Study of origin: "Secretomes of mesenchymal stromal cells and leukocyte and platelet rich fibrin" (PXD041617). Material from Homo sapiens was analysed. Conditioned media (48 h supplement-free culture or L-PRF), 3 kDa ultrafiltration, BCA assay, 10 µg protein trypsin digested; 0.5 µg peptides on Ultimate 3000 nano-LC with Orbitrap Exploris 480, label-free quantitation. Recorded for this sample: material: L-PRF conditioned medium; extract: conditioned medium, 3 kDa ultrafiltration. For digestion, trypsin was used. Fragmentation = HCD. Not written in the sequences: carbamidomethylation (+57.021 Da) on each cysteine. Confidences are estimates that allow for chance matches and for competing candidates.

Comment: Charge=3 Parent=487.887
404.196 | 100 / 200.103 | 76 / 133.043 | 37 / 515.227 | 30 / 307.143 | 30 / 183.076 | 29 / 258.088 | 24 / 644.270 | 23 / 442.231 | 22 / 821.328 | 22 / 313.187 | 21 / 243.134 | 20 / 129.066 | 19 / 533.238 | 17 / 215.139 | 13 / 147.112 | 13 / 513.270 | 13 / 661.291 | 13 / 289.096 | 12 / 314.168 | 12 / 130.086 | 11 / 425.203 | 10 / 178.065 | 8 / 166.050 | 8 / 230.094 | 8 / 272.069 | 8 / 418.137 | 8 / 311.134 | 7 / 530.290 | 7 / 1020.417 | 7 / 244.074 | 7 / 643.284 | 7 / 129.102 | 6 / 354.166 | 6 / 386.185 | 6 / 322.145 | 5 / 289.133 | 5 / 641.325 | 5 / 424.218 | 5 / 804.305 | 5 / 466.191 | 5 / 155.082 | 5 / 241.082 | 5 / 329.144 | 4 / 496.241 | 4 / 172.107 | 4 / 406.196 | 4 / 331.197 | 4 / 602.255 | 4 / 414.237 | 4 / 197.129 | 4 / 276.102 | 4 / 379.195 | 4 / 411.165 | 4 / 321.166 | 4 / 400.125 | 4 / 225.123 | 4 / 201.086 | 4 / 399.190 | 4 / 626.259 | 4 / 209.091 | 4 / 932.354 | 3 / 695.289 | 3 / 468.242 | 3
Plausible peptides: {"AQLEAQCQEPCK": "very high"}
Mods: only the fixed ones; Chemical formula: C58H96N18O22S2; Calculated mass: 1460.6388 Da; Explained intensity: 85%; Protein's organism: Homo sapiens; Termini: one end was not made by the enzyme; Stretches of unproven order: A1-Q2
Assigned peaks: y1-18 (129.102) | y1-17 (130.086) | immonium C(cam) (133.043) | y1 (147.112) | a2 (172.107) | b2-17 (183.076) | b2 (200.103) | int(EA) (201.086) | int(LE-28) (215.139) | int(LE-18) (225.123) | int(PC-28) (230.094) | int(LE) (243.134) | int(PC) (258.088) | int(QC) (289.096) | y2-18 (289.133) | y2 (307.143) | int(EAQ-18) (311.134) | b3 (313.187) | int(LEA) (314.168) | y5-18^2+ (322.145) | int(EAQ) (329.144) | y3-18 (386.185) | int(CQE-18) (400.125) | y3 (404.196) | y6^2+ (411.165) | a4 (414.237) | int(CQE) (418.137) | b4-18 (424.218) | b4-17 (425.203) | b4 (442.231) | y7-18^2+ (466.191) | b5-17 (496.241) | b5 (513.270) | y4-18 (515.227) | y4 (533.238) | b6 (641.325) | y5-18 (643.284) | y5-17 (644.270) | y5 (661.291) | y6-17 (804.305) | y6 (821.328) | y7-17 (932.354) | y8 (1020.417)